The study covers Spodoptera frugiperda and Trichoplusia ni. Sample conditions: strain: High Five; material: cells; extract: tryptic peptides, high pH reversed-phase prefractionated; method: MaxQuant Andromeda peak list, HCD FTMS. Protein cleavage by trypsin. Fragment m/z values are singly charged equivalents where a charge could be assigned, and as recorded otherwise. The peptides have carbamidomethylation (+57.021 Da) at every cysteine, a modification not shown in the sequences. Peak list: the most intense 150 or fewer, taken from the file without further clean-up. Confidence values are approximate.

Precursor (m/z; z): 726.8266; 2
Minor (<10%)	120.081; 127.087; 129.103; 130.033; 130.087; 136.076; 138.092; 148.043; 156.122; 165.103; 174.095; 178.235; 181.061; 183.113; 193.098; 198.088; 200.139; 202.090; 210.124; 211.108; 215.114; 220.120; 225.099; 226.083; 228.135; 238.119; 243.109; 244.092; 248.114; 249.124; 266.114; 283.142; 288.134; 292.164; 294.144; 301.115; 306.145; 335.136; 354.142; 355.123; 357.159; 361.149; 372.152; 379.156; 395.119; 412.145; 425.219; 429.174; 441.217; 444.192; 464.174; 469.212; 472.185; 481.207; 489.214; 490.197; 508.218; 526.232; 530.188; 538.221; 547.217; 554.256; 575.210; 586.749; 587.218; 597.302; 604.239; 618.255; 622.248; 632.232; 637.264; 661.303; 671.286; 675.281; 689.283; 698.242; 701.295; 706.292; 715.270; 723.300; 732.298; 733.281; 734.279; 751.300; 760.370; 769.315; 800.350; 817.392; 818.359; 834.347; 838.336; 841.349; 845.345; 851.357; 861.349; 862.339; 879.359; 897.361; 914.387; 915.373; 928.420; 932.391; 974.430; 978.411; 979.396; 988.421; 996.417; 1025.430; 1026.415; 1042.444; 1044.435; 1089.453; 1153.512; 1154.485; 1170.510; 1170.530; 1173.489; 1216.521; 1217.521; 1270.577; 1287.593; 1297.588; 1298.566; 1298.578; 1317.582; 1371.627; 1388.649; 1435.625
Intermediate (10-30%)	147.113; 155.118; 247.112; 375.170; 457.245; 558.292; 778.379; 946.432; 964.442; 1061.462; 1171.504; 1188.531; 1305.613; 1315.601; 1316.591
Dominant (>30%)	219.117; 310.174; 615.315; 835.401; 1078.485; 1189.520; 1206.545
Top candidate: M(ox)VQNEGYGTFYK - 99%
Elemental formula: C65H93N15O21S
Calculated monoisotopic mass: 1451.6391 Da
Share of listed intensity explained: 70%
Backbone bonds with an ion: 11 of 11
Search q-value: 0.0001
Precursor neutral mass: 1451.639 Da
Residues the ladder does not order: none
Explained peaks: y1+ = 147.113; y2+ = 310.174; y3+ = 457.245; y4+ = 558.292; y5+ = 615.315; y6+ = 778.379; y7+ = 835.401; y8+ = 964.442; y9+ = 1078.485; y10+ = 1206.545; y11+ = 1305.613; b2+ = 247.112; b3+ = 375.170; b4+ = 489.214; b5+ = 618.255; b6+ = 675.281; b7+ = 838.336; b9+ = 996.417; y1-H2O+ = 129.103; y1-NH3+ = 130.087; y2-H2O+ = 292.164; y5-H2O+ = 597.302; y6-H2O+ = 760.370; y7-H2O+ = 817.392; y8-H2O+ = 946.432; y9-NH3+ = 1061.462; y10-H2O+ = 1188.531; y10-NH3+ = 1189.520; y11-H2O+ = 1287.593; b2-CH4SO+ = 183.113; b3-H2O+ = 357.159; b4-NH3+ = 472.185; b5-CH4SO+ = 554.256; a2+ = 219.117; internal VQ-CO = 200.139; internal QN-CO = 215.114; internal NE-H2O = 226.083; internal VQ = 228.135; internal QN = 243.109; internal NE = 244.092; internal TF = 249.124; internal GTF-H2O = 288.134; internal NEG = 301.115; internal GTF = 306.145; internal QNE-H2O = 354.142; internal QNE = 372.152; internal QNEG = 429.174; internal YGTF = 469.212; immonium F = 120.081; immonium Y = 136.076; a2+ iso1 = 220.120; b2+ iso1 = 248.114